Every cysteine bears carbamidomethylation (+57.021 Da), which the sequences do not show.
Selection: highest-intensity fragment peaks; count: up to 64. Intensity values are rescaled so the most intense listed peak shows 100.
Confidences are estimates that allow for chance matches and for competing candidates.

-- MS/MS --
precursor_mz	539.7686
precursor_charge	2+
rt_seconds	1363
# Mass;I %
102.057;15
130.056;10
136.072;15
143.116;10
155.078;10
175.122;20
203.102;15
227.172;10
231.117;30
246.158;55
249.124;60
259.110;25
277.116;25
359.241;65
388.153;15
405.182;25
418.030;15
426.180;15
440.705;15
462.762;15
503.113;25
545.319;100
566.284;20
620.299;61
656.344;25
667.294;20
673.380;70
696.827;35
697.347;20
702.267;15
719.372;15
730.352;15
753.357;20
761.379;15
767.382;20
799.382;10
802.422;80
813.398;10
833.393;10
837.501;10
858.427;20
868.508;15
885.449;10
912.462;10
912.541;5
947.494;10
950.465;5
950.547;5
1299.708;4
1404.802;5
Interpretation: EFEQWLAR
Certainty: 0.99
Mods: none; Chemical formula: C50H71N13O14; Theoretical neutral mass: 1077.5243 Da; Explained intensity: 46%; Backbone bonds with an ion: 5 of 7; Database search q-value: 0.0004; Observed mass: 1077.523 Da
Ion assignments: 246.158 y2, 359.241 y3, 545.319 y4, 673.380 y5, 802.422 y6, 277.116 b2, 833.393 b6, 656.344 y5-NH3, 259.110 b2-H2O, 388.153 b3-H2O, 249.124 a2

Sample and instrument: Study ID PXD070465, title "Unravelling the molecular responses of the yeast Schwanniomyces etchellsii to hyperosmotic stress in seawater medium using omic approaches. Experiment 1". Sample details: organism: Schwanniomyces etchellsii; strain: CECT 11406; material: yeast cells. Digestion enzyme: trypsin. MS instrument: TripleTOF 6600+.